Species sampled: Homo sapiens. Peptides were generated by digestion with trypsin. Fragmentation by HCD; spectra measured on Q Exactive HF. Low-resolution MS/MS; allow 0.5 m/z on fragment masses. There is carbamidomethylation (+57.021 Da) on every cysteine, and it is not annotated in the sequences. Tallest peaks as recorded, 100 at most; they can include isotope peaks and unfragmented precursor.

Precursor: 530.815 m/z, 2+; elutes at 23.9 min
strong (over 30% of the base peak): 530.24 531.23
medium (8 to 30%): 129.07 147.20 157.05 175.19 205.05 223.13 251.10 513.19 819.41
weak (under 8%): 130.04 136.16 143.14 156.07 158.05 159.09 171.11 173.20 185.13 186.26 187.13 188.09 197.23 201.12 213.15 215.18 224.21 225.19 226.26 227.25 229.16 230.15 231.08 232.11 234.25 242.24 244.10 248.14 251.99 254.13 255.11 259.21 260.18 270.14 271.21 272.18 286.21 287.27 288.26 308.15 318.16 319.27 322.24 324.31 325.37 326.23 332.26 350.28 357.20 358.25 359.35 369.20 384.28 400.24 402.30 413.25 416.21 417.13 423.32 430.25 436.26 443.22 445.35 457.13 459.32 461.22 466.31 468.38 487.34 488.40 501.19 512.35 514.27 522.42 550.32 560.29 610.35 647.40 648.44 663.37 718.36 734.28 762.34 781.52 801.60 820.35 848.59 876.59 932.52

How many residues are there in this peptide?
Length: 9 residues.

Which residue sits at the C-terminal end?
K, that is, lysine.

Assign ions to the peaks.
[(147.20, "y1"), (260.18, "y2"), (359.35, "y3"), (718.36, "y6"), (819.41, "y7"), (932.52, "y8"), (242.24, "b2"), (129.07, "y1-H2O"), (225.19, "b2-NH3"), (326.23, "b3-NH3"), (820.35, "y7 isotope")]

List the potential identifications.
KLTTEEVIK, probability 99%

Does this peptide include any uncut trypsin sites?
Cleavage was missed after K1, for a total of 1.

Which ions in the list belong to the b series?
b2.